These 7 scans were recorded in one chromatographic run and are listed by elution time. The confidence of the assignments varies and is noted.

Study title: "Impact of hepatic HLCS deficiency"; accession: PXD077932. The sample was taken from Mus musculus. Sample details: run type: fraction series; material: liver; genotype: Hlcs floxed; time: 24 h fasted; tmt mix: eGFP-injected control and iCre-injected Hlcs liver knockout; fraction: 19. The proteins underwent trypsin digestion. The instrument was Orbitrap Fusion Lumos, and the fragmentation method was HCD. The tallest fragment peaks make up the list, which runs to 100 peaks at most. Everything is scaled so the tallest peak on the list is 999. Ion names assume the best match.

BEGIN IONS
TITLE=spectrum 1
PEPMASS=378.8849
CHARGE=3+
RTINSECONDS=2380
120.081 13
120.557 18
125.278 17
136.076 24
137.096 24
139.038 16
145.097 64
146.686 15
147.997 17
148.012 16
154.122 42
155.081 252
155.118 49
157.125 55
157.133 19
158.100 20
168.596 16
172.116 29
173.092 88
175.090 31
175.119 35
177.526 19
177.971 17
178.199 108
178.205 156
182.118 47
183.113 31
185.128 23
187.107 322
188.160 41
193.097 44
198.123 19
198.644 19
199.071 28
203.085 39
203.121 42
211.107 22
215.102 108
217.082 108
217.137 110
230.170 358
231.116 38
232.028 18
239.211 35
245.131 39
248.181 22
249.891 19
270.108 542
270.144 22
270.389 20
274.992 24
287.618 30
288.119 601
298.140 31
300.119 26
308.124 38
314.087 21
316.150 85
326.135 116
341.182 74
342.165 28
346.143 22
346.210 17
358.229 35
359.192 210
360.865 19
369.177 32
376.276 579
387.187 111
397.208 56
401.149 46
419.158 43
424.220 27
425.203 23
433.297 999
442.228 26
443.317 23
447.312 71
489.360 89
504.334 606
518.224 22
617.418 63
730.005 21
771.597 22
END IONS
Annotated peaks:
m/z 376.276: y_1 +K(+229.16)
m/z 433.297: y_2 +G
m/z 504.334: y_3 +A
m/z 617.418: y_4 +I
m/z 173.092: b_2 +AT
m/z 288.119: b_3 +D
m/z 387.187: b_4 +V
m/z 518.224: b_5 +M
m/z 155.081: b_2-H2O
m/z 270.108: b_3-H2O
m/z 369.177: b_4-H2O
m/z 145.097: a_2
m/z 359.192: a_4
m/z 157.133: internal-IA-CO
m/z 185.128: internal-IA
m/z 187.107: internal-DV-CO
m/z 199.071: internal-TD-H2O
m/z 203.121: internal-VM-CO
m/z 215.102: internal-DV
m/z 217.082: internal-TD
m/z 217.137: internal-MI-CO
m/z 231.116: internal-VM
m/z 245.131: internal-MI
m/z 298.140: internal-TDV-H2O
m/z 316.150: internal-TDV
m/z 346.143: internal-DVM
m/z 230.170: cleaved tag
Possible identities:
1. ATDVMIAGK(+229.16), 99%
Chemical formula: C46[13C]4H88N11[15N]O15S | Error: +1.0 ppm | Intensity explained: 73% | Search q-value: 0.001

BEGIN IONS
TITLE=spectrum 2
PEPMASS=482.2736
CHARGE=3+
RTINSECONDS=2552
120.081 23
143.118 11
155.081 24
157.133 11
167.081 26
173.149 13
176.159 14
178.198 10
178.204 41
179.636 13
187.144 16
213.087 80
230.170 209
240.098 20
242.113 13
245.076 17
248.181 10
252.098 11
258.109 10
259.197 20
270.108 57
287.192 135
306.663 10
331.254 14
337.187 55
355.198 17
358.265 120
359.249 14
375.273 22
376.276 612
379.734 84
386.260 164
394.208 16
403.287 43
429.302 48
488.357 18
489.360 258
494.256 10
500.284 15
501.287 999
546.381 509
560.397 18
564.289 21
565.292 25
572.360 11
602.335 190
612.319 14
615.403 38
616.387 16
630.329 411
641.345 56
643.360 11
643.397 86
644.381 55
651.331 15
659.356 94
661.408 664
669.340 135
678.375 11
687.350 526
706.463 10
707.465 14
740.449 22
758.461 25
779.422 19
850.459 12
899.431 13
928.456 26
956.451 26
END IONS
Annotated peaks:
m/z 376.276: y_1 +K(+229.16)
m/z 489.360: y_2 +L
m/z 546.381: y_3 +G
m/z 661.408: y_4 +N(+0.98)
m/z 758.461: y_5 +P
m/z 379.734: y_5^2
m/z 287.192: b_1 +(+229.16)-G
m/z 386.260: b_2 +V
m/z 501.287: b_3 +D
m/z 630.329: b_4 +E
m/z 687.350: b_5 +G
m/z 899.431: b_7 +PN(+0.98)
m/z 956.451: b_8 +G
m/z 359.249: y_1-NH3
m/z 643.397: y_4-H2O
m/z 644.381: y_4-NH3
m/z 612.319: b_4-H2O
m/z 669.340: b_5-H2O
m/z 259.197: a_1
m/z 358.265: a_2
m/z 602.335: a_4
m/z 659.356: a_5
m/z 928.456: a_8
m/z 155.081: internal-GP
m/z 213.087: internal-PN(+0.98)
m/z 245.076: internal-DE
m/z 270.108: internal-GPN(+0.98)
m/z 230.170: cleaved tag
Possible identities:
1. (+229.16)-GVDEGPN(+0.98)GLK(+229.16), 99%
Chemical formula: C57[13C]8H107N13[15N]2O21 | Error: +1.0 ppm | Intensity explained: 87% | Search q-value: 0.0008

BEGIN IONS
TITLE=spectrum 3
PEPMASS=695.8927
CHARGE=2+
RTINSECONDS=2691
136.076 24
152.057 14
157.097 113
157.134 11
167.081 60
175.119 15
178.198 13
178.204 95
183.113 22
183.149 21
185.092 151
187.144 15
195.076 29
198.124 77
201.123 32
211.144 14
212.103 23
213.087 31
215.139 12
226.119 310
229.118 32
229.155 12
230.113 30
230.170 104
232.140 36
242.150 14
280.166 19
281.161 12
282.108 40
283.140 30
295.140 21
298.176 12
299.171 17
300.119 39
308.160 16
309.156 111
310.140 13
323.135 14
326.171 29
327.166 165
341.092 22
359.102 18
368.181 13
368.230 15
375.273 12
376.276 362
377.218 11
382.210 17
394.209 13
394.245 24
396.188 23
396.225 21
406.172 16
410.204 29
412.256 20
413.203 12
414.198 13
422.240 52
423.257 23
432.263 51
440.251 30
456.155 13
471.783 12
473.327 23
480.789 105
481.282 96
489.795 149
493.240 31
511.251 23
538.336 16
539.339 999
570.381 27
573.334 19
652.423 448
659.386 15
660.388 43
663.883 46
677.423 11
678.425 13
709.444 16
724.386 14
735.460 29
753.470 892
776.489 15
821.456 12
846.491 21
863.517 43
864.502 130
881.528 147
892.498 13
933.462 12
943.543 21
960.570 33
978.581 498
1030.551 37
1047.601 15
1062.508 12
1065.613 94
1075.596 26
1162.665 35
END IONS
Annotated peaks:
m/z 376.276: y_1 +K(+229.16)
m/z 539.339: y_2 +Y
m/z 652.423: y_3 +I
m/z 753.470: y_4 +T
m/z 881.528: y_5 +Q
m/z 978.581: y_6 +P
m/z 489.795: y_6^2
m/z 1065.613: y_7 +S
m/z 1162.665: y_8 +P
m/z 229.118: b_2 +LD
m/z 326.171: b_3 +P
m/z 413.203: b_4 +S
m/z 735.460: y_4-H2O
m/z 863.517: y_5-H2O
m/z 864.502: y_5-NH3
m/z 432.263: y_5-H2O^2
m/z 960.570: y_6-H2O
m/z 480.789: y_6-H2O^2
m/z 481.282: y_6-NH3^2
m/z 1047.601: y_7-H2O
m/z 308.160: b_3-H2O
m/z 201.123: a_2
m/z 298.176: a_3
m/z 157.097: internal-PS-CO
m/z 167.081: internal-PS-H2O
m/z 185.092: internal-PS
m/z 187.144: internal-TI-CO
m/z 198.124: internal-PQ-CO
m/z 212.103: internal-QT-H2O
m/z 213.087: internal-DP
m/z 215.139: internal-TI
m/z 226.119: internal-PQ
m/z 230.113: internal-QT
m/z 282.108: internal-DPS-H2O
m/z 300.119: internal-DPS
m/z 309.156: internal-PQT-H2O
m/z 327.166: internal-PQT
m/z 410.204: internal-PSPQ
m/z 414.198: internal-SPQT
m/z 440.251: internal-PQTI
m/z 511.251: internal-PSPQT
m/z 136.076: imm Y
m/z 230.170: cleaved tag
Possible identities:
1. LDPSPQTIYK(+229.16), 99%
Chemical formula: C61[13C]4H104N13[15N]O19 | Error: +0.1 ppm | Intensity explained: 83% | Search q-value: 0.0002

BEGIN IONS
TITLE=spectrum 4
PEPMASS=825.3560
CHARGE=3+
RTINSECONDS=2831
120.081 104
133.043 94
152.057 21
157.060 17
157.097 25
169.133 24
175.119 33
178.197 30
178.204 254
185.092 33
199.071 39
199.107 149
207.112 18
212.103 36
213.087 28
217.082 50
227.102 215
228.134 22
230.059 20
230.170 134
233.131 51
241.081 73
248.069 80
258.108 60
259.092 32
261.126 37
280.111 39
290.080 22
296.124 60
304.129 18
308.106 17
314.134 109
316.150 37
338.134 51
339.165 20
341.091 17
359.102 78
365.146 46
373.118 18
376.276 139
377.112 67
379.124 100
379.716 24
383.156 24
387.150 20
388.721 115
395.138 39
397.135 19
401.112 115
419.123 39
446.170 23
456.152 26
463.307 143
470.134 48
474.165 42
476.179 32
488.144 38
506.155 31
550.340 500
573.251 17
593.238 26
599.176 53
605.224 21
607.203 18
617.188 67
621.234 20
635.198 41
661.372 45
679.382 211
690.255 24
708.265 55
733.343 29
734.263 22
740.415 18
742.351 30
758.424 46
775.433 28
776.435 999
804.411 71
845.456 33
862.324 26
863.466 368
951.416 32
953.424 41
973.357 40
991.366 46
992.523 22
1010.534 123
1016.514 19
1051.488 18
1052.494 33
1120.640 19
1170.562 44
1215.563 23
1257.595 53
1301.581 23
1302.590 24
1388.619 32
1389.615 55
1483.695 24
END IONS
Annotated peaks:
m/z 376.276: y_1 +K(+229.16)
m/z 463.307: y_2 +S
m/z 550.340: y_3 +S
m/z 679.382: y_4 +E
m/z 776.435: y_5 +P
m/z 388.721: y_5^2
m/z 863.466: y_6 +S
m/z 1010.534: y_7 +F
m/z 1170.562: y_8 +C(+57.02)
m/z 1257.595: y_9 +S
m/z 1483.695: y_11 +PE
m/z 742.351: y_11^2
m/z 259.092: b_2 +EE
m/z 419.123: b_3 +C(+57.02)
m/z 506.155: b_4 +S
m/z 635.198: b_5 +E
m/z 734.263: b_6 +V
m/z 862.324: b_7 +Q
m/z 991.366: b_8 +E
m/z 661.372: y_4-H2O
m/z 758.424: y_5-H2O
m/z 379.716: y_5-H2O^2
m/z 845.456: y_6-H2O
m/z 992.523: y_7-H2O
m/z 733.343: y_11-H2O^2
m/z 241.081: b_2-H2O
m/z 401.112: b_3-H2O
m/z 488.144: b_4-H2O
m/z 617.188: b_5-H2O
m/z 973.357: b_8-H2O
m/z 607.203: a_5
m/z 157.097: internal-SP-CO
m/z 185.092: internal-SP
m/z 199.071: internal-SE-H2O
m/z 199.107: internal-EP-CO
m/z 217.082: internal-SE
m/z 227.102: internal-EP
m/z 228.134: internal-VQ
m/z 230.059: internal-C(+57.02)S-H2O
m/z 248.069: internal-C(+57.02)S
m/z 258.108: internal-QE
m/z 280.111: internal-C(+57.02)F-CO
m/z 290.080: internal-EC(+57.02)
m/z 296.124: internal-PES-H2O
m/z 308.106: internal-C(+57.02)F
m/z 314.134: internal-PES
m/z 316.150: internal-SEV
m/z 359.102: internal-EC(+57.02)S-H2O
m/z 377.112: internal-EC(+57.02)S
m/z 395.138: internal-SC(+57.02)F
m/z 474.165: internal-PESC(+57.02)
m/z 476.179: internal-C(+57.02)SEV
m/z 621.234: internal-PESC(+57.02)F
m/z 708.265: internal-PESC(+57.02)FS
m/z 120.081: imm F
m/z 133.043: imm C(cam)
m/z 230.170: cleaved tag
Possible identities:
1. EEC(+57.02)SEVQEPESC(+57.02)FSPESSK(+229.16), 99%
Chemical formula: C98[13C]4H157N24[15N]O42S2 | Error: -0.1 ppm | Intensity explained: 77% | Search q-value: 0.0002

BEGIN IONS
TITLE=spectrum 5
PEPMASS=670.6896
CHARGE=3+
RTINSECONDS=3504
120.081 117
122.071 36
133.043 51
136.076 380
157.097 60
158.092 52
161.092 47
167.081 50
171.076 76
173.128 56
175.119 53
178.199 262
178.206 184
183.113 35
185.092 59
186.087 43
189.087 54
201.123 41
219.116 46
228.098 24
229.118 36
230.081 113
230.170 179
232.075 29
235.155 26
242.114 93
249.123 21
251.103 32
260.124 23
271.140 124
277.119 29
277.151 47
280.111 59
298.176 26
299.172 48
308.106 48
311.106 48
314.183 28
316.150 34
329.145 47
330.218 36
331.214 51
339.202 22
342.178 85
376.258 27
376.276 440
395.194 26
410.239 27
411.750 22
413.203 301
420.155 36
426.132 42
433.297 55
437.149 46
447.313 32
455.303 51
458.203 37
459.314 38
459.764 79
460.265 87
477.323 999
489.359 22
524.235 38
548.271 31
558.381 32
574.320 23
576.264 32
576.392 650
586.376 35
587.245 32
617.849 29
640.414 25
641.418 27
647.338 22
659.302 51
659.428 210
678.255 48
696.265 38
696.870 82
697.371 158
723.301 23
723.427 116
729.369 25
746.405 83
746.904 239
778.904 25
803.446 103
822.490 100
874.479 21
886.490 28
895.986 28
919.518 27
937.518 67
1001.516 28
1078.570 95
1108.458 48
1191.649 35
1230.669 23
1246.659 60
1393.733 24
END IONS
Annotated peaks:
m/z 376.276: y_1 +K(+229.16)
m/z 331.214: y_3^2 +RE
m/z 459.764: y_6^2 +AAD
m/z 647.338: y_9^2 +M(+15.99)ID
m/z 157.097: b_2 +GV
m/z 271.140: b_3 +N
m/z 342.178: b_4 +A
m/z 314.183: a_4
m/z 136.076: imm Y
m/z 230.170: cleaved tag
m/z 460.265: y_6^2 13C
Possible identities:
1. GVNAIVYM(+15.99)IDAADREK(+229.16), 45%
2. something else, 55%

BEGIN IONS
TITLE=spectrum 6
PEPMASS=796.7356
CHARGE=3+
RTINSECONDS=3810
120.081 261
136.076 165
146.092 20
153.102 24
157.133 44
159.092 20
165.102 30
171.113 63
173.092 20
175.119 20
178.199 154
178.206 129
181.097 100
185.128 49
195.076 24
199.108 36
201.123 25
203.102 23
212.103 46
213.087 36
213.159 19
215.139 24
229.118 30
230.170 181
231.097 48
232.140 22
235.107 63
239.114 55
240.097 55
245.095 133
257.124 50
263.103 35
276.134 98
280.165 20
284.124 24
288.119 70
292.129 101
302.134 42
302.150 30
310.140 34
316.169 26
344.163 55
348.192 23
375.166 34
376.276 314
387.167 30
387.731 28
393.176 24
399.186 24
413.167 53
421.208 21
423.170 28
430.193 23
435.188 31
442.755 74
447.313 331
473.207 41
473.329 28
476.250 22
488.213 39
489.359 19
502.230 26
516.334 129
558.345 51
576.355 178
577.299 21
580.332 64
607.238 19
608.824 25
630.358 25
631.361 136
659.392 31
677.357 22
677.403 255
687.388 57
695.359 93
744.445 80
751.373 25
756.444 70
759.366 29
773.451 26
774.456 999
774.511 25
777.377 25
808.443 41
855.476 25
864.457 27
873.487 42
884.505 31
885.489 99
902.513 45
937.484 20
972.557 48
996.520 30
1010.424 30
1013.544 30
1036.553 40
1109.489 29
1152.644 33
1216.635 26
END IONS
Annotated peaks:
m/z 376.276: y_1 +K(+229.16)
m/z 447.313: y_2 +A
m/z 576.355: y_3 +E
m/z 677.403: y_4 +T
m/z 774.456: y_5 +P
m/z 387.731: y_5^2
m/z 902.513: y_6 +Q
m/z 185.128: b_2 +AL
m/z 348.192: b_3 +Y
m/z 476.250: b_4 +Q
m/z 577.299: b_5 +T
m/z 777.377: b_7 +EA
m/z 558.345: y_3-H2O
m/z 280.165: y_3-NH3^2
m/z 659.392: y_4-H2O
m/z 756.444: y_5-H2O
m/z 884.505: y_6-H2O
m/z 885.489: y_6-NH3
m/z 442.755: y_6-H2O^2
m/z 1013.544: y_7-NH3
m/z 759.366: b_7-H2O
m/z 157.133: a_2
m/z 171.113: internal-PT-CO
m/z 173.092: internal-TA
m/z 181.097: internal-PT-H2O
m/z 199.108: internal-PT
m/z 203.102: internal-TE-CO
m/z 213.087: internal-TE-H2O
m/z 231.097: internal-TE
m/z 235.107: internal-DF-CO
m/z 257.124: internal-QQ
m/z 263.103: internal-DF
m/z 276.134: internal-FQ
m/z 284.124: internal-TEA-H2O
m/z 288.119: internal-TAD
m/z 292.129: internal-YQ
m/z 302.134: internal-TEA
m/z 375.166: internal-YQT-H2O
m/z 393.176: internal-YQT
m/z 399.186: internal-PTEA
m/z 430.193: internal-QTEA
m/z 435.188: internal-FTAD
m/z 120.081: imm F
m/z 136.076: imm Y
m/z 230.170: cleaved tag
Possible identities:
1. ALYQTEAFTADFQQPTEAK(+229.16), 99%
Chemical formula: C105[13C]4H163N24[15N]O35 | Error: +0.1 ppm | Intensity explained: 65% | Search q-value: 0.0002

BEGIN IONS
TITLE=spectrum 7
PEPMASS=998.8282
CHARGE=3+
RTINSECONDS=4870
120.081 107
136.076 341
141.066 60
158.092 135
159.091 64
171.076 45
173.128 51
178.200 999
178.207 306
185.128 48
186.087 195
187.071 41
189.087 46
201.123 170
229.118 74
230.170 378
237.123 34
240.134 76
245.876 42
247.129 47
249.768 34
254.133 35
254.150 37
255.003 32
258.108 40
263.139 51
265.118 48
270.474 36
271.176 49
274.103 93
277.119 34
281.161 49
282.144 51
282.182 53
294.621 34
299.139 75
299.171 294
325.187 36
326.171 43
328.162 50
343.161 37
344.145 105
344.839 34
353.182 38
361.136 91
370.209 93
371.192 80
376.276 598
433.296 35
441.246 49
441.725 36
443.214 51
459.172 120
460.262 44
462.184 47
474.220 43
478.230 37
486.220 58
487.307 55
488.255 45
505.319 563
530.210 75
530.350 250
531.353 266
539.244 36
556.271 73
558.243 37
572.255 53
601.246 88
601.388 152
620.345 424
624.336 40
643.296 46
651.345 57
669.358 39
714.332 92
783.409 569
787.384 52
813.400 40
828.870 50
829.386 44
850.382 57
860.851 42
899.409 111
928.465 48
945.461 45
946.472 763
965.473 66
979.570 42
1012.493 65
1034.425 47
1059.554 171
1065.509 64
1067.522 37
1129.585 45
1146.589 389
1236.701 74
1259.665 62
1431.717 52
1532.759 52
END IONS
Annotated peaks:
m/z 376.276: y_1 +K(+229.16)
m/z 505.319: y_2 +E
m/z 620.345: y_3 +D
m/z 783.409: y_4 +Y
m/z 946.472: y_5 +Y
m/z 1059.554: y_6 +I
m/z 1146.589: y_7 +S
m/z 1259.665: y_8 +I
m/z 1431.717: y_10 +GD
m/z 1532.759: y_11 +T
m/z 186.087: b_2 +NA
m/z 299.171: b_3 +L
m/z 370.209: b_4 +A
m/z 441.246: b_5 +A
m/z 556.271: b_6 +D
m/z 669.358: b_7 +I
m/z 899.409: b_9 +DD
m/z 1012.493: b_10 +I
m/z 487.307: y_2-H2O
m/z 928.465: y_5-H2O
m/z 281.161: b_3-H2O
m/z 282.144: b_3-NH3
m/z 353.182: b_4-NH3
m/z 539.244: b_6-NH3
m/z 651.345: b_7-H2O
m/z 158.092: a_2
m/z 271.176: a_3
m/z 171.076: internal-TS-H2O
m/z 173.128: internal-IS-CO
m/z 185.128: internal-AL
m/z 187.071: internal-AD
m/z 189.087: internal-TS
m/z 201.123: internal-IS
m/z 229.118: internal-DI
m/z 237.123: internal-YT-CO
m/z 258.108: internal-AAD
m/z 263.139: internal-VY
m/z 265.118: internal-YT
m/z 274.103: internal-TGD
m/z 344.145: internal-DID
m/z 361.136: internal-STGD
m/z 371.192: internal-LAAD
m/z 443.214: internal-DDIV
m/z 459.172: internal-DIDD
m/z 136.076: imm Y
m/z 230.170: cleaved tag
Possible identities:
1. NALAADIDDIVYTSTGDISIYYDEK(+229.16), 99%
Chemical formula: C130[13C]4H205N28[15N]O48 | Error: +1.0 ppm | Intensity explained: 61% | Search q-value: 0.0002